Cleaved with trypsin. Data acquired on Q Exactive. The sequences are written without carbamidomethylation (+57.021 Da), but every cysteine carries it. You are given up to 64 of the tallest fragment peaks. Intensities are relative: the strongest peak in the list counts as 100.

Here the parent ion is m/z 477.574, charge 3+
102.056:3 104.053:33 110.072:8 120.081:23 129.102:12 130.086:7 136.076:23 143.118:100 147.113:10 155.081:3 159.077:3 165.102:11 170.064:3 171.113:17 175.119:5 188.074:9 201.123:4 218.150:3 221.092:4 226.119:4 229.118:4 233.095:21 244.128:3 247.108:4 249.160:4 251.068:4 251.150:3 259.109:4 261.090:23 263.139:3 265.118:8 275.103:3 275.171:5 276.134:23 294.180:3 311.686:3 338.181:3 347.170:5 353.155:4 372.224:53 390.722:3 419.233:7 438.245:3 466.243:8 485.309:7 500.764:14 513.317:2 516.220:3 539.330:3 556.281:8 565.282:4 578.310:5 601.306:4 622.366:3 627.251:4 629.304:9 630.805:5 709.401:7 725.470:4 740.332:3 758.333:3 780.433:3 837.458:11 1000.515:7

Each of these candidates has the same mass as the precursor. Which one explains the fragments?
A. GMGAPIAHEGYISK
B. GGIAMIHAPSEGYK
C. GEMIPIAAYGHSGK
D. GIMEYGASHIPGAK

D
Number of matched b and y ions: 1 for A, 1 for B, 3 for C and 17 for D.

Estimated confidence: firm
Labelled peaks:
102.056 imm(E)
104.053 imm(M)
110.072 imm(H)
129.102 y1-H2O
130.086 y1-NH3
136.076 imm(Y)
143.118 a2
147.113 y1
155.081 PG internal
159.077 AS internal
171.113 b2
201.123 y2-NH3
218.150 y2
221.092 YG internal
226.119 PGA internal
233.095 ME-CO internal
251.150 HI internal
261.090 ME internal
275.171 y3
311.686 y6²⁺
338.181 SHI internal
353.155 GASH internal
372.224 y4
390.722 y8²⁺
419.233 y9²⁺
485.309 y5
500.764 y10²⁺
556.281 y11-H2O²⁺
565.282 y11²⁺
622.366 y6
630.805 y12²⁺
709.401 y7
780.433 y8
837.458 y9
1000.515 y10